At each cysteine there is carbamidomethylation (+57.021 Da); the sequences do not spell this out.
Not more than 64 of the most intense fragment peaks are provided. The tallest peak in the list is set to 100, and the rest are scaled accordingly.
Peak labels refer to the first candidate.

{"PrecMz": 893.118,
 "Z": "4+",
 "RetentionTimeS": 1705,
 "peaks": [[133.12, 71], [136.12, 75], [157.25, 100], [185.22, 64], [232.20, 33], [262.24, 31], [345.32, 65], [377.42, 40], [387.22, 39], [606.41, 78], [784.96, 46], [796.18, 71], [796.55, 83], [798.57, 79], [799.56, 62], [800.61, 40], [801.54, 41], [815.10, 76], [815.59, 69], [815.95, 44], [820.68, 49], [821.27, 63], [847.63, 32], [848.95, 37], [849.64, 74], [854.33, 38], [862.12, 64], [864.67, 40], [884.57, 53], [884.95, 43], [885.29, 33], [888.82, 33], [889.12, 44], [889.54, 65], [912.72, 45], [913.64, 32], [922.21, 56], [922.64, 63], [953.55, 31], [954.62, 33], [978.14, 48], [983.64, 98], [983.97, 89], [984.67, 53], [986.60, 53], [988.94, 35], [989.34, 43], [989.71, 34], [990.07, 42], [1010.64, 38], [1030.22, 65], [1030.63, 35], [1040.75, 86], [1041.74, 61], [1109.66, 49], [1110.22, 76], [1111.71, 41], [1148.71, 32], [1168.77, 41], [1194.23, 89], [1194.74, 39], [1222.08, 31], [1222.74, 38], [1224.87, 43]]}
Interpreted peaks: 798.57 = y7, 983.64 = y9 +AN, 1040.75 = y10 +G, 185.22 = b2 +AI, 345.32 = b3 +C, 606.41 = b5 +TC, 1010.64 = b9, 1111.71 = b10 +T, 157.25 = a2, 847.63 = b16-H2O^2+ or b8, 888.82 = parent-H2O^4+, 136.12 = Y immonium, 1041.74 = y10 iso1
Interpretation: AICTCPSGYTGPACSQDVDECSLGANPCEHAGK (confidence 90%)
Modified residues: only the fixed ones
Formula: C142H221N43O55S5
Calculated mass: 3568.4422 Da
Share of listed intensity explained: 25%
Bonds covered: 8 of 32
Observed mass: 3568.443 Da

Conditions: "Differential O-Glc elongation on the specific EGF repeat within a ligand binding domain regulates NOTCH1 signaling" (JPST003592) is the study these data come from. Species in the dataset: Homo sapiens and Mus musculus. Purified NOTCH extracellular EGF-repeat protein digested with protease (likely trypsin); glycopeptides analysed by nano-LC-MS/MS on an Orbitrap Fusion. The peptides result from digestion with trypsin. Measured on Orbitrap Fusion (HCD). Low-resolution MS/MS; allow 0.5 m/z on fragment masses.